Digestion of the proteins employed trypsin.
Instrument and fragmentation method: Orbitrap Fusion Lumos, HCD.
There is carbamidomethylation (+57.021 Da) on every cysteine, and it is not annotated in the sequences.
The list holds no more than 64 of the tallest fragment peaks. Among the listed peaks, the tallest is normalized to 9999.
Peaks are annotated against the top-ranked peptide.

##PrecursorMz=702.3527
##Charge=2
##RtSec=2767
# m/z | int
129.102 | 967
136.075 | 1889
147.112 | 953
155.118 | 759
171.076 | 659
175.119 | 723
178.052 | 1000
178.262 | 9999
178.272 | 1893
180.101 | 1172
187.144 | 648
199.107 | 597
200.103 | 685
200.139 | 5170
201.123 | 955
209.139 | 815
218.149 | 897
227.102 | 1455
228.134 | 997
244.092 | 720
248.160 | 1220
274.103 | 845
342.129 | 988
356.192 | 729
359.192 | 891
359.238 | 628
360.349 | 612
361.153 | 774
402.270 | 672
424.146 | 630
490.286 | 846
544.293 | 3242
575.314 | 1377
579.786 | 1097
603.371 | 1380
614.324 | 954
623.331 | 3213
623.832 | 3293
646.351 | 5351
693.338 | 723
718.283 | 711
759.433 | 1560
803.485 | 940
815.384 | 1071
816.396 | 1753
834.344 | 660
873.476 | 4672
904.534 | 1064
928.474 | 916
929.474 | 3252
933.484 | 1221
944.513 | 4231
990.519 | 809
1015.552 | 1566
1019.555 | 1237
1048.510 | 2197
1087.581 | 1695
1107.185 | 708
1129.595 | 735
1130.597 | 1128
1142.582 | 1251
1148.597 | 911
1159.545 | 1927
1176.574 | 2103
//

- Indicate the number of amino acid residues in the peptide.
  A total of 13 residues.

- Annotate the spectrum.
  147.112 y1 | 218.149 y2 | 402.270 y4 | 933.484 y9 | 1048.510 y10 | 1176.574 y11 | 228.134 b2 | 356.192 b3 | 129.102 y1-H2O | 201.123 y2-NH3 | 1159.545 y11-NH3 | 579.786 y11-H2O 2+ | 200.139 a2

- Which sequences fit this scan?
  NIQDTSDLDAIAK
P(correct): 99%
Likely interfering peptide: SGENAANIASELAR (2+), giving 175.119 y1 | 274.103 b3 | 359.238 y3 | 575.314 y5 | 646.351 y6 | 759.433 y7 | 873.476 y8 | 944.513 y9 | 1015.552 y10 | 1129.595 y11